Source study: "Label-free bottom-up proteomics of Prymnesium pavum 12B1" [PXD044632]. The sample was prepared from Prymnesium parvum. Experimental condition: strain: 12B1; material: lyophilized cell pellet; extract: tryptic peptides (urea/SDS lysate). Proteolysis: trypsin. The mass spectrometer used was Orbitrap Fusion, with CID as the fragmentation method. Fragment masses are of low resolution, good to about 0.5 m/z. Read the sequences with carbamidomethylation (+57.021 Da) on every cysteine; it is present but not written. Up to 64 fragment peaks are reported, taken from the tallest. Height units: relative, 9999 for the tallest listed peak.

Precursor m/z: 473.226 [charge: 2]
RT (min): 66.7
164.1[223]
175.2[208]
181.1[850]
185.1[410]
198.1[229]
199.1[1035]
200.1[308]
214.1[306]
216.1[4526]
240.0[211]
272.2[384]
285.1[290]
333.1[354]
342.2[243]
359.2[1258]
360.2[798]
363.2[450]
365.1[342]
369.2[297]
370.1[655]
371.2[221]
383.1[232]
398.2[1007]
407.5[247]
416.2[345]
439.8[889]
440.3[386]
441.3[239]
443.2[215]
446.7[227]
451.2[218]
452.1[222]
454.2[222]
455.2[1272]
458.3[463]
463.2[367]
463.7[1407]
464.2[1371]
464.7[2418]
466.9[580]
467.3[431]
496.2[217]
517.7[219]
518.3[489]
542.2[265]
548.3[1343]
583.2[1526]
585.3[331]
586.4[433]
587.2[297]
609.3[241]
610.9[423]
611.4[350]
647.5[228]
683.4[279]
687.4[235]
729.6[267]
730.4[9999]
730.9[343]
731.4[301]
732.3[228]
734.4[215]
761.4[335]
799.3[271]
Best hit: SQFSMFAK
Assignment confidence: 99%
Mods: none | Molecular formula: C43H64N10O12S | Calculated mass: 944.4426 Da | Cleavages seen: 5 of 7 | Species: Prymnesium parvum | Order not fixed by the main ion series: S1-Q2, F6-A7
Annotation:
164.1[223] = ?
175.2[208] = ?
181.1[850] = ?
185.1[410] = ?
198.1[229] = b2-H2O
199.1[1035] = b2-NH3
200.1[308] = ?
214.1[306] = ?
216.1[4526] = b2
240.0[211] = ?
272.2[384] = ?
285.1[290] = ?
333.1[354] = ?
342.2[243] = ?
359.2[1258] = ?
360.2[798] = ?
363.2[450] = b3
365.1[342] = y3
369.2[297] = ?
370.1[655] = ?
371.2[221] = ?
383.1[232] = ?
398.2[1007] = ?
407.5[247] = ?
416.2[345] = ?
439.8[889] = ?
440.3[386] = ?
441.3[239] = ?
443.2[215] = ?
446.7[227] = ?
451.2[218] = ?
452.1[222] = ?
454.2[222] = ?
455.2[1272] = ?
458.3[463] = ?
463.2[367] = ?
463.7[1407] = ?
464.2[1371] = parent-H2O²⁺
464.7[2418] = ?
466.9[580] = ?
467.3[431] = ?
496.2[217] = y4
517.7[219] = ?
518.3[489] = ?
542.2[265] = ?
548.3[1343] = ?
583.2[1526] = y5
585.3[331] = ?
586.4[433] = ?
587.2[297] = ?
609.3[241] = ?
610.9[423] = ?
611.4[350] = ?
647.5[228] = ?
683.4[279] = ?
687.4[235] = ?
729.6[267] = ?
730.4[9999] = y6
730.9[343] = ?
731.4[301] = ?
732.3[228] = ?
734.4[215] = ?
761.4[335] = ?
799.3[271] = b7